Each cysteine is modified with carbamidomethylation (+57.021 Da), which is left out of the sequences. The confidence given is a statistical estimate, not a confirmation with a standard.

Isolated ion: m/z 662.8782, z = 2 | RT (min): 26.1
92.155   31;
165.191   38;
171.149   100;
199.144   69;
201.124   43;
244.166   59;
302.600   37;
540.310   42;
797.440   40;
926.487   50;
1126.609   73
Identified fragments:
171.15 → a2
199.14 → b2
201.12 → int. SL
244.17 → y2
540.31 → y5
797.44 → y7
926.49 → y8
1126.61 → y10
Leading candidate: VVSLEEKPAQPK 0.90
Modified residues: none
Error: +1.5 ppm
Measured neutral mass: 1323.742 Da
Order not shown by the fragments: S3-L4, E6-K7, P8-Q10, P11-K12

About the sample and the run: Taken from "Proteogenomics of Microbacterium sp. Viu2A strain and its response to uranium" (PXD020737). Organism(s): Microbacterium sp. Sample details: strain: Viu2A. The peptides come from proteins digested with trypsin. What were the spectra measured on? Q Exactive HF.